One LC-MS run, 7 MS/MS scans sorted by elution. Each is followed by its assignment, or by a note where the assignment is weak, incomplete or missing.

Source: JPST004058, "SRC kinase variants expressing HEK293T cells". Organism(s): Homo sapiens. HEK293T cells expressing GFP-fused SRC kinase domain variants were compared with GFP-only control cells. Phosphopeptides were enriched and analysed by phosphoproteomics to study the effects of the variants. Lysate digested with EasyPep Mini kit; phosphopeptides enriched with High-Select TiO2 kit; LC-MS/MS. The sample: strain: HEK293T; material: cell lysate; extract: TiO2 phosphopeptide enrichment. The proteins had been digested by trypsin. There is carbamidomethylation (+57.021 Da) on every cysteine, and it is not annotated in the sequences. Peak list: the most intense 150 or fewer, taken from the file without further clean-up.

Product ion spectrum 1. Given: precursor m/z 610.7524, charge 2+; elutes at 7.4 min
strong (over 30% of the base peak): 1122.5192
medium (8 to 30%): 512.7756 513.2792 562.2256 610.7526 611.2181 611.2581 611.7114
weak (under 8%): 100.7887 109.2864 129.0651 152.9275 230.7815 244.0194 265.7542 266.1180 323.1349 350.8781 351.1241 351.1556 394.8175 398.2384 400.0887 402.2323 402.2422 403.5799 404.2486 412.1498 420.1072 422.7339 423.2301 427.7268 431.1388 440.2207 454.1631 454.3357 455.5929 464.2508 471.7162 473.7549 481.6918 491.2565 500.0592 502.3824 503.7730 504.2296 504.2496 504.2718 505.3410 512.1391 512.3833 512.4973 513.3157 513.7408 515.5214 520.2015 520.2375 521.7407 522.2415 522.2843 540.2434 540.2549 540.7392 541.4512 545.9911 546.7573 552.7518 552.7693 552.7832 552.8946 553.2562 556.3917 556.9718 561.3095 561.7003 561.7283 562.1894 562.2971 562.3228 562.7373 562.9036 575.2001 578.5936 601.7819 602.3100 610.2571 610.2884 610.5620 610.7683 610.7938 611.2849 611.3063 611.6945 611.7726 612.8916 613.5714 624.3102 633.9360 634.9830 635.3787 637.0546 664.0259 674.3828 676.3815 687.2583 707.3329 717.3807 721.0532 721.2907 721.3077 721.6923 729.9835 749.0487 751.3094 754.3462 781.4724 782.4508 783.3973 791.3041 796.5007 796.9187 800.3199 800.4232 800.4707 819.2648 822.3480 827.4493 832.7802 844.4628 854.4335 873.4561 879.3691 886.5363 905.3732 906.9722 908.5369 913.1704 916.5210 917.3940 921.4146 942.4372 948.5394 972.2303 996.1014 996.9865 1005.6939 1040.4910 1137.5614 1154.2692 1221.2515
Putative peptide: T(+79.97)PT(+79.97)SSGKPSAK (weak); or T(+79.97)PTSS(+79.97)GKPSAK (very weak); or T(+79.97)PTS(+79.97)SGKPSAK (very weak)
Same sequence; the site is what is uncertain.
Peak annotations, taking the likeliest candidate: 610.7526: precursor^2, 422.7339: y9-H3PO4^2, 520.2375: y10^2, 471.7162: y9^2, 721.2907: b7-H3PO4, 844.4628: y9-H3PO4, 402.2323: y4, 674.3828: y7, 819.2648: b7, 942.4372: y9, 905.3732: b9-H3PO4

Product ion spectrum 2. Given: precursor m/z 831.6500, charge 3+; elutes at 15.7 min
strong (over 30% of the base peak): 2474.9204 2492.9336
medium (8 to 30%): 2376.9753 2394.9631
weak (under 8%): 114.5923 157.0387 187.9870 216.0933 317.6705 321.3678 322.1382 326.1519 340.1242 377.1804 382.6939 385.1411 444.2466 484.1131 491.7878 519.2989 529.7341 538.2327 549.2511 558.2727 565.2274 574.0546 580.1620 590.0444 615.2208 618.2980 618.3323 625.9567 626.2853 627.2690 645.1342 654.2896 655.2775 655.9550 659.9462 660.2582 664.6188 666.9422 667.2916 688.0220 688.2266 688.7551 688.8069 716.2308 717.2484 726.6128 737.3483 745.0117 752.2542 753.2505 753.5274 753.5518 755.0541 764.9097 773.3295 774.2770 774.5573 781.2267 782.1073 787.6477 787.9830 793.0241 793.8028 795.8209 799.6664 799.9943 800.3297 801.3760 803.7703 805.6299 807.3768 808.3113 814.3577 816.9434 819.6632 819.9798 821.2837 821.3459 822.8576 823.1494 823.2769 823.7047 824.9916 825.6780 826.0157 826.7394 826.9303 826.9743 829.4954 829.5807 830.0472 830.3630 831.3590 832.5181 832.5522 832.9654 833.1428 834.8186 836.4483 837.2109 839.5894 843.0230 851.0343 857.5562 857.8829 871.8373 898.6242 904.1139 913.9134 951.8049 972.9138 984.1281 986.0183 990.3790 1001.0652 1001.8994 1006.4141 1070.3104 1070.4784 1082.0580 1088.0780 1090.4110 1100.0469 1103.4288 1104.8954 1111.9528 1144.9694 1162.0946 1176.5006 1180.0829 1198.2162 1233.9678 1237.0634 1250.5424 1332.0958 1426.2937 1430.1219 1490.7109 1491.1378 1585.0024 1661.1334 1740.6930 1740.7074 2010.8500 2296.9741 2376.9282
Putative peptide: EGES(+79.97)PTAS(+79.97)PHSSATDDLHHSDR (weak); or EGES(+79.97)PTASPHS(+79.97)SATDDLHHSDR (very weak); or EGES(+79.97)PTASPHSS(+79.97)ATDDLHHSDR (very weak); or EGES(+79.97)PTASPHSSAT(+79.97)DDLHHSDR (very weak)
Same sequence; the site is what is uncertain.
Peak annotations, taking the likeliest candidate: 2492.9336: precursor, 2010.8500: y18, 326.1519: y5^2, 615.2208: b12-H3PO4^2, 377.1804: y3, 580.1620: b5, 752.2542: b7, 990.3790: b18^2, 654.2896: b7-H3PO4, 857.8829: y16-H3PO4^2, 382.6939: y6^2, 821.2837: b8-H3PO4, 385.1411: b4-H3PO4

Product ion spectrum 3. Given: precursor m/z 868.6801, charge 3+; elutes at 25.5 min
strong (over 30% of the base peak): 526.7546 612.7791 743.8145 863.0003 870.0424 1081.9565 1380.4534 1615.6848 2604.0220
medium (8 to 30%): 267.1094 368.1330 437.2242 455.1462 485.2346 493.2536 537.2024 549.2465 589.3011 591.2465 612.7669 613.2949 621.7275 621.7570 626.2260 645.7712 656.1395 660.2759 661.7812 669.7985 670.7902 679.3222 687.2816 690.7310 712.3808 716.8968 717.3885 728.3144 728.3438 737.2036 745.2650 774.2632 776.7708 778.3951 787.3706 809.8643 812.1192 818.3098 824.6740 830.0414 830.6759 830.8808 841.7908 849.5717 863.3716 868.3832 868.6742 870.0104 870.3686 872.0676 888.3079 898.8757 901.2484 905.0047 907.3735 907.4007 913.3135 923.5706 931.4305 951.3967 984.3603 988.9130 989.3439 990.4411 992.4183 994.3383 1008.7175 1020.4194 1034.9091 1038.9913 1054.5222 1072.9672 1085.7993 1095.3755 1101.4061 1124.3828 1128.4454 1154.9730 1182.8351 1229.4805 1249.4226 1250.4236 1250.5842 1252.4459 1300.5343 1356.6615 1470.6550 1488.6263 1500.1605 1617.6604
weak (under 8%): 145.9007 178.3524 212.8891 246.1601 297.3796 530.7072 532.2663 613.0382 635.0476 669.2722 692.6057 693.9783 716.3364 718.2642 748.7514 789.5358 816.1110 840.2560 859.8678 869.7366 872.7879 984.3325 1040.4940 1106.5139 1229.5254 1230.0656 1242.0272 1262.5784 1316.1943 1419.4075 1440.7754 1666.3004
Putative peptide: QQHVISTEEGDMMETNS(+79.97)TDDEK (weak); or QQHVISTEEGDMMETNST(+79.97)DDEK (very weak)
Same sequence; the site is what is uncertain.
Peak annotations, taking the likeliest candidate: 2604.0220: precursor, 1380.4534: y11, 863.0003: precursor-NH3^3, 1615.6848: b14, 612.7791: b11^2, 743.8145: b13^2, 526.7546: b9^2, 669.7985: b12-NH3^2, 989.3439: y8, 690.7310: y11^2, 868.6742: precursor^3, 493.2536: b4, 776.7708: y13^2, 888.3079: y7, 1249.4226: y10, 1020.4194: y9-H3PO4, 1250.4236: y10+i, 907.3735: b16-NH3^2, 774.2632: y6, 589.3011: b5-NH3, 1229.4805: b21^2

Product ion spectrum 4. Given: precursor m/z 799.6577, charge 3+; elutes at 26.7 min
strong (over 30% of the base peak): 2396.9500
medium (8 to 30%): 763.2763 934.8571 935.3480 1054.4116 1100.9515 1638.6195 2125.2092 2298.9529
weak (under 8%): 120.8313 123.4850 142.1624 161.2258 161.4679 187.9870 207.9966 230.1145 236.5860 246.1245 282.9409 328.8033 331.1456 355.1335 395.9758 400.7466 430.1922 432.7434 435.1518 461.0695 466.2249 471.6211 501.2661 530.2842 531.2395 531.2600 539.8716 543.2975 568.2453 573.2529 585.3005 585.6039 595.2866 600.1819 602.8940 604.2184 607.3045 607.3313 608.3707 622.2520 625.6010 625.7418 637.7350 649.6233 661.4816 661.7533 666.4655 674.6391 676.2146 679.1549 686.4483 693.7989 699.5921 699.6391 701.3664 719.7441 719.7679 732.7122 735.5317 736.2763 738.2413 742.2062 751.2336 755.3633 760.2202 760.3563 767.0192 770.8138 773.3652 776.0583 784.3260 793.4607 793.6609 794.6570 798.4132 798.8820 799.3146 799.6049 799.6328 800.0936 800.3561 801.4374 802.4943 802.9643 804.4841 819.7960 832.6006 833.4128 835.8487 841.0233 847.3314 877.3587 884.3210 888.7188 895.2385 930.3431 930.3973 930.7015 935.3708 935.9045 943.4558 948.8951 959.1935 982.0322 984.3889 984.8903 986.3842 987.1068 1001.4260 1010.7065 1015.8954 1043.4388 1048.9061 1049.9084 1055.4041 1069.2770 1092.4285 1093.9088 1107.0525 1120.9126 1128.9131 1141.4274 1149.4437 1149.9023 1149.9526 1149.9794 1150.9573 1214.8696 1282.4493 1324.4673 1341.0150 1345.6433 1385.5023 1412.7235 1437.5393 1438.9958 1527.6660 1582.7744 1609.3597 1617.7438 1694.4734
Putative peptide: VGGSEVTELSGSGHDS(+79.97)SYYDDR (very weak); or VGGSEVTELSGSGHDSS(+79.97)YYDDR (very weak); or VGGSEVTELSGSGHDSSY(+79.97)YDDR (very weak); or VGGSEVTELSGS(+79.97)GHDSSYYDDR (very weak)
Same sequence; the site is what is uncertain.
Peak annotations, taking the likeliest candidate: 2396.9500: precursor, 1638.6195: y14, 763.2763: y13^2, 934.8571: y16^2, 1054.4116: b20^2, 984.3889: y17^2, 984.8903: y17^2+i, 1092.4285: y19^2, 819.7960: y14^2, 793.6609: precursor-H2O^3, 770.8138: y14-H3PO4^2, 719.7441: y12^2, 884.3210: y15^2, 430.1922: b5, 1043.4388: y19-H3PO4^2, 1149.4437: y21^2, 1120.9126: y20^2, 568.2453: y4, 1149.9526: y21^2+i, 1048.9061: y18^2

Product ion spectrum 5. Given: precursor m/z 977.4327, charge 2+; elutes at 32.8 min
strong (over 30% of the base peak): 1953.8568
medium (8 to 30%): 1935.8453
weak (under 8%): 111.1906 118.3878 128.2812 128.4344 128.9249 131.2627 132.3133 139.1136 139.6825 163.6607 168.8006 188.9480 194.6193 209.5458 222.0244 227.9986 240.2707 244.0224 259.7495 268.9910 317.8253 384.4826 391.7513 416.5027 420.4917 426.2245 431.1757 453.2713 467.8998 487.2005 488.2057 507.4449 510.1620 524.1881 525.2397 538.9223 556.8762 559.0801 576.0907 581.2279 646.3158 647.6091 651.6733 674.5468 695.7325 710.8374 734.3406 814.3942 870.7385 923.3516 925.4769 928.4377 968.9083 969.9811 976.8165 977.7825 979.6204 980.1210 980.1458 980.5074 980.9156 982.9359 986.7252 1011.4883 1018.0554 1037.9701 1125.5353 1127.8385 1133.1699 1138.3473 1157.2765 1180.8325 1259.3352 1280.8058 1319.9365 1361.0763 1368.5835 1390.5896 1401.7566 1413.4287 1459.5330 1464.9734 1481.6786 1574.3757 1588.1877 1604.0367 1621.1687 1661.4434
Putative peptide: EELDVVEES(+79.97)HYIQQR (very weak); or EELDVVEESHY(+79.97)IQQR (very weak)
Same sequence; the site is what is uncertain.
Peak annotations, taking the likeliest candidate: 1953.8568: precursor, 968.9083: precursor-NH3^2, 814.3942: b7, 1368.5835: y10, 734.3406: y11^2, 928.4377: precursor-H3PO4^2, 487.2005: b4

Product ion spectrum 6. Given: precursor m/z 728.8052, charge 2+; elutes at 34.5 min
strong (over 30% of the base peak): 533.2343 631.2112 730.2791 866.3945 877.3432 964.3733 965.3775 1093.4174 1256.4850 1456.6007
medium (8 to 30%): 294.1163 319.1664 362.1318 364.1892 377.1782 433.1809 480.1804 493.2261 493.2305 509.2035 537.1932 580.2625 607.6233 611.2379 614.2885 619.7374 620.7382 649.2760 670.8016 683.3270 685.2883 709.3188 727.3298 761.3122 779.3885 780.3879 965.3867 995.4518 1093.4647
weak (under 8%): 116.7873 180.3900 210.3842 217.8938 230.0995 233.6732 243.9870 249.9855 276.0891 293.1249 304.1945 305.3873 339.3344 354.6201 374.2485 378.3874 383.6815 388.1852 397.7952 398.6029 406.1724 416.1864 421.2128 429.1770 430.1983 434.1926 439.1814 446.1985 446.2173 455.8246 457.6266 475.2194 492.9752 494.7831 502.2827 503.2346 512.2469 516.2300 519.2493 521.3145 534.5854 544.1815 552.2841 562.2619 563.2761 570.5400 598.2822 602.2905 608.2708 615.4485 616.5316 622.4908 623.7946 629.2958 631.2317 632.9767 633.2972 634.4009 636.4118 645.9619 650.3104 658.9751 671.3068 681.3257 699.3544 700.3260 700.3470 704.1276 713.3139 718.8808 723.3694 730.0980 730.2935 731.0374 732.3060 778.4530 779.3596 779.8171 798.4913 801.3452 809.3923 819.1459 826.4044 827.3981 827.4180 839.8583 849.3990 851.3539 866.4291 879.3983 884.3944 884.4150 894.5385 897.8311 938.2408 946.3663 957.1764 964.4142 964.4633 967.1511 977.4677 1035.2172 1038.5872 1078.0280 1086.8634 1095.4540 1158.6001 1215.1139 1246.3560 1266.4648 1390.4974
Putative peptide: SLYESFVSS(+79.97)SDR (strong)
Peak annotations: 1256.4850: y10, 1456.6007: precursor, 631.2112: y5, 533.2343: y5-H3PO4, 1093.4174: y9, 964.3733: y8, 965.3775: y8+i, 866.3945: y8-H3PO4, 877.3432: y7, 377.1782: y3, 493.2305: b4, 580.2625: b5, 685.2883: y11^2, 709.3188: b6-H2O, 995.4518: y9-H3PO4, 619.7374: y10-H2O^2, 364.1892: b3, 446.1985: y4-H3PO4, 562.2619: b5-H2O, 779.3596: y7-H3PO4, 946.3663: y8-H2O, 475.2194: b4-H2O, 544.1815: y4, 826.4044: b7, 439.1814: y7^2

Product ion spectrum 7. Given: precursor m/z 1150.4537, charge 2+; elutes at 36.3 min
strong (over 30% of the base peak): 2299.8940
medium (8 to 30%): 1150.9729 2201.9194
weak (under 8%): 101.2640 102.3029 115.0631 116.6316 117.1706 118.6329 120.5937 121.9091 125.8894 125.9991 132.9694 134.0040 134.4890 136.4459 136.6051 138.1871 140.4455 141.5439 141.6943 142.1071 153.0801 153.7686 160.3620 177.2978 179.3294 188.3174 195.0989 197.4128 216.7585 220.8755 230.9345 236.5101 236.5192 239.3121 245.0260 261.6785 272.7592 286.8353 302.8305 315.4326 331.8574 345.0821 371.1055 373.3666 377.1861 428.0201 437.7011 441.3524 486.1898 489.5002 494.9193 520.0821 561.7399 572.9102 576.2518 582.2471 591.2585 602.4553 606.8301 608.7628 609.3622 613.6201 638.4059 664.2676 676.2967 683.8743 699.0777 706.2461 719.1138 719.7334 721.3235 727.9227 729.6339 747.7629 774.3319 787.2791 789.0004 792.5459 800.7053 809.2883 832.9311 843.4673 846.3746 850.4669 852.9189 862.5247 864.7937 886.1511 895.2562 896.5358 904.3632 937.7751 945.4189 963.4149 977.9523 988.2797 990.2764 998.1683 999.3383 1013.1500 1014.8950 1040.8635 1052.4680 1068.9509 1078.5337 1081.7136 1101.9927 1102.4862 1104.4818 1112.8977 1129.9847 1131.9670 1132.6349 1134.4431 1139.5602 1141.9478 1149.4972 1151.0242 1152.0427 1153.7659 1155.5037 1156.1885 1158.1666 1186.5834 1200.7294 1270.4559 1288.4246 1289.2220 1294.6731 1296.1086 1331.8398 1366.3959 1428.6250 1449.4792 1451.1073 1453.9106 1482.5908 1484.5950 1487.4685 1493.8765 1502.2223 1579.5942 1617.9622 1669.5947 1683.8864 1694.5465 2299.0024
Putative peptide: (-17.03)-QPSVET(+79.97)LDS(+79.97)PTGSHVEWCK (very weak); or (-17.03)-QPSVETLDS(+79.97)PT(+79.97)GSHVEWCK (very weak); or (-17.03)-QPS(+79.97)VETLDS(+79.97)PTGSHVEWCK (very weak); or (-17.03)-QPSVET(+79.97)LDSPT(+79.97)GSHVEWCK (very weak)
Same sequence; the site is what is uncertain.
Peak annotations, taking the likeliest candidate: 2299.8940: precursor, 904.3632: y15-H3PO4^2, 721.3235: y5, 377.1861: b4-H2O, 1141.9478: precursor-NH3^2, 945.4189: y7, 1482.5908: y12, 1579.5942: b14